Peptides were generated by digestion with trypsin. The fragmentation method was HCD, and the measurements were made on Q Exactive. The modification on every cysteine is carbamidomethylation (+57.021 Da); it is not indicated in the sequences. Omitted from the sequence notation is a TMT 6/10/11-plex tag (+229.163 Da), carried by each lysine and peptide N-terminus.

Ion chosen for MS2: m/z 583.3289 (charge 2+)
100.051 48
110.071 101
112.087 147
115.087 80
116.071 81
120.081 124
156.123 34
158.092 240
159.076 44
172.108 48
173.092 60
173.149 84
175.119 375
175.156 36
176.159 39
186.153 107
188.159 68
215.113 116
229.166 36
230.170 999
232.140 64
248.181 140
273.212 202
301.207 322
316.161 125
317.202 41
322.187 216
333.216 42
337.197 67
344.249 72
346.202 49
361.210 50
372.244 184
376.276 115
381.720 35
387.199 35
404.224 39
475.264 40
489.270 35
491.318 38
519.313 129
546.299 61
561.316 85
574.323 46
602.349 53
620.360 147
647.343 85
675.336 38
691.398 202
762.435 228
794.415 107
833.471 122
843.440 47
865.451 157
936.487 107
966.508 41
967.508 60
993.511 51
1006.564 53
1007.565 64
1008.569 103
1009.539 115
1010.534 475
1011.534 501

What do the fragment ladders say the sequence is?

The precursor has m/z 583.3289 and charge 2+, which gives a neutral mass of 1164.643 Da.

The y series is read from the C-terminus and starts from water plus a proton (19.018):
y1 175.119: +156.101 = R
y2 232.140: +57.021 = G
y4 404.224: +172.084 = a gap that fits A + T (order open)
y5 475.264: +71.040 = A
y6 546.299: +71.035 = A
y7 647.343: +101.044 = T
y8 794.415: +147.072 = F
y9 865.451: +71.036 = A
MH+ - last y ion: 300.20 = A with the terminal +229.16

b-ion ladder, read starting at the N-terminus, from a single proton (1.007):
b1 301.207: +300.200 = A with the terminal +229.16
b2 372.244: +71.037 = A
b3 519.313: +147.069 = F
b4 620.360: +101.047 = T
b5 691.398: +71.038 = A
b6 762.435: +71.037 = A
b7 833.471: +71.036 = A
Going from the last b ion to the whole peptide (MH+ minus water): 314.17 = a gap of unknown composition

From b 833.471, y 232.140 and the neutral mass: 101.05 = T

Spectrum assigned to AAFTAAATGR (calc. 1164.645 Da).

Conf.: very strong
Peaks accounted for:
- imm R-NH3, 112.087
- imm F, 120.081
- y1-NH3, 158.092
- internal-TG, 159.076
- internal-TA, 173.092
- y1, 175.119
- y2-NH3, 215.113
- intact tag, 230.170
- y2, 232.140
- a1, 273.212
- b1, 301.207
- y3-NH3, 316.161
- a2, 344.249
- b2, 372.244
- y4-NH3, 387.199
- y4, 404.224
- y5, 475.264
- a3, 491.318
- b3, 519.313
- y6, 546.299
- p-H2O++, 574.323
- b4-H2O, 602.349
- b4, 620.360
- y7, 647.343
- b5, 691.398
- b6, 762.435
- y8, 794.415
- b7, 833.471
- y9, 865.451